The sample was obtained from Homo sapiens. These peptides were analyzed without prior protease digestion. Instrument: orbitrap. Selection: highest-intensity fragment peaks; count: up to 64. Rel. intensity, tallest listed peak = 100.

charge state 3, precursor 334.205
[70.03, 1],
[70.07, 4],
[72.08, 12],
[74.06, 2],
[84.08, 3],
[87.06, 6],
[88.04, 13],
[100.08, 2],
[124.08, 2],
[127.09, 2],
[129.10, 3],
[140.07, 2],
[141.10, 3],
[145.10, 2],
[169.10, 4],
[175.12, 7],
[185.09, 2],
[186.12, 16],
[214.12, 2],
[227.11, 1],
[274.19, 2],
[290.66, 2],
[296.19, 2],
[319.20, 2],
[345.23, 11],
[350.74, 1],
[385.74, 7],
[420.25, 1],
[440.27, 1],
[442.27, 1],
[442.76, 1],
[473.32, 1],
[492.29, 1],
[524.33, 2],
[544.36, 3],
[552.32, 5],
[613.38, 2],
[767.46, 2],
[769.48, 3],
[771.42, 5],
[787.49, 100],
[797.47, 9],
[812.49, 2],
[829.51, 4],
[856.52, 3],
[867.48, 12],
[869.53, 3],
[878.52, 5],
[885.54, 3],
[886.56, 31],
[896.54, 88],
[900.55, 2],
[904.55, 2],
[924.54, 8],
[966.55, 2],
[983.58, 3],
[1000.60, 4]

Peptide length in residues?
9 residues in total.

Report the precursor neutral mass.
Multiplying (m/z − 1.00728) by 3 gives a neutral mass of 999.593 Da.

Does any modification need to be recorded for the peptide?
No modifications to list.

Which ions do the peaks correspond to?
{"imm(V)": 72.08, "imm(K-NH3)": 84.08, "a1": 87.06, "y1": 175.12, "a2": 186.12, "b2": 214.12, "y2": 274.19, "y8 3+": 296.19, "y3": 345.23, "y6 2+": 350.74, "y7-NH3 2+": 385.74, "y4": 473.32, "y5": 544.36, "y7-H2O": 769.48, "y7": 787.49, "y8-NH3": 869.53, "y8": 886.56, "p": 1000.60}

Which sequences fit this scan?
NVSRAKAVR (0.99)